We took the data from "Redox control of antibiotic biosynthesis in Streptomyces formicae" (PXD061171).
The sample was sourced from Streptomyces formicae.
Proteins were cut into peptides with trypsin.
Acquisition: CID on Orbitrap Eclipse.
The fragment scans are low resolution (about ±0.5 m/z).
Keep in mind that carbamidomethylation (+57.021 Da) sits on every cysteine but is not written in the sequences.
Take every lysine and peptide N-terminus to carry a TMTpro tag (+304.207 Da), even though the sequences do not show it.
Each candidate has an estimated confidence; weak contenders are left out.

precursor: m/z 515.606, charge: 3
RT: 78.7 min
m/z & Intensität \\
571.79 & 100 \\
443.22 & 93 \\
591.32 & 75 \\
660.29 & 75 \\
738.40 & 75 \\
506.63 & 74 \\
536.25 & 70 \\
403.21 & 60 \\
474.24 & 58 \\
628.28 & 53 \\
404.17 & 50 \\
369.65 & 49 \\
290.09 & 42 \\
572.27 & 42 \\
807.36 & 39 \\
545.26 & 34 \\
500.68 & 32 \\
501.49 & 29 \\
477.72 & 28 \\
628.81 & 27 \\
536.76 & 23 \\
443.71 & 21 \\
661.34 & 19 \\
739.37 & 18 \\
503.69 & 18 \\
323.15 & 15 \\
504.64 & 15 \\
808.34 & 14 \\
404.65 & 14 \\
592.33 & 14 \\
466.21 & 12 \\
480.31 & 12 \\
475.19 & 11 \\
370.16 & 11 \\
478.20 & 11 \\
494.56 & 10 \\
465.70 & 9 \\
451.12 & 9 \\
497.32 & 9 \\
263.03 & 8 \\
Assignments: 290.09 -> y2 | 403.21 -> y3 | 474.24 -> y4 | 545.26 -> y5 | 660.29 -> y6 | 807.36 -> y7 | 404.65 -> y7++ | 477.72 -> y8++ | 591.32 -> b4 | 738.40 -> b5 | 443.22 -> b6++ | 500.68 -> b7++ | 536.25 -> b8++ | 571.79 -> b9++ | 628.28 -> b10++ | 475.19 -> y4 iso1 | 592.33 -> b4 iso1 | 661.34 -> y6 iso1 | 739.37 -> b5 iso1 | 808.34 -> y7 iso1
Matches:
  SGAAFFDAALDR (very high)
Theoretical neutral mass: 1543.7955 Da; Matched intensity: 67%; Backbone bonds with an ion: 7 of 11; From protein: O-methyltransferase (KY5_6675, A0A291QJR9); Organism: Streptomyces formicae; Precursor neutral mass: 1543.796 Da